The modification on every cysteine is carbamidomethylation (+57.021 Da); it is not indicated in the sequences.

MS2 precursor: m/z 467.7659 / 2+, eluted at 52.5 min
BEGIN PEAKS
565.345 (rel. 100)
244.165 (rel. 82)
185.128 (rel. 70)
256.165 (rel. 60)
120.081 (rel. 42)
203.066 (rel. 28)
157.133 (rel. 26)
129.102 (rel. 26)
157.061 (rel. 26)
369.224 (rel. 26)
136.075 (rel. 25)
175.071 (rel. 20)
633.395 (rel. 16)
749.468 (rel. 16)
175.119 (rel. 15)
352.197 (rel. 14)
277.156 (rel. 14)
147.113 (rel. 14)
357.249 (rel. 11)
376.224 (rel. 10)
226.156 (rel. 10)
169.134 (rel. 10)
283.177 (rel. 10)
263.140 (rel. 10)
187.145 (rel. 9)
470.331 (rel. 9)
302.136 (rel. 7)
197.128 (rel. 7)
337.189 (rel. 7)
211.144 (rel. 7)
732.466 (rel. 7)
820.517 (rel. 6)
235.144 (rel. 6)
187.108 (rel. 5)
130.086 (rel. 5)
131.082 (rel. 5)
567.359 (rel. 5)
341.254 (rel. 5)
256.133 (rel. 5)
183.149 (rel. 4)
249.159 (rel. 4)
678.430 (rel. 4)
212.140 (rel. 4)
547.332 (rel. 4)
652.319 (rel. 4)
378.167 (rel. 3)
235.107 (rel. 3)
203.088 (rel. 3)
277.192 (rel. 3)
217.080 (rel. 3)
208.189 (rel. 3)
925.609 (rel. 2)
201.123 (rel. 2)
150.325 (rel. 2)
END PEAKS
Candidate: SDVYLLPK (almost certain, 99%)
Modified residues: none; Chemical formula: C44H71N9O13; Theoretical neutral mass: 933.5171 Da; Bonds covered: 6 of 7; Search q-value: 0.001; Precursor neutral mass: 933.517 Da
Identified fragments:
* 129.102 = y(1)-H2O
* 130.086 = y(1)-NH3
* 136.075 = imm Y
* 147.113 = y(1)
* 175.071 = a(2)
* 203.066 = b(2)
* 226.156 = y(2)-H2O
* 244.165 = y(2)
* 302.136 = b(3)
* 357.249 = y(3)
* 376.224 = internal VYL
* 378.167 = internal DVY
* 470.331 = y(4)
* 633.395 = y(5)
* 732.466 = y(6)

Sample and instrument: Protease used: trypsin. Mass spectrometer used: Q Exactive HF.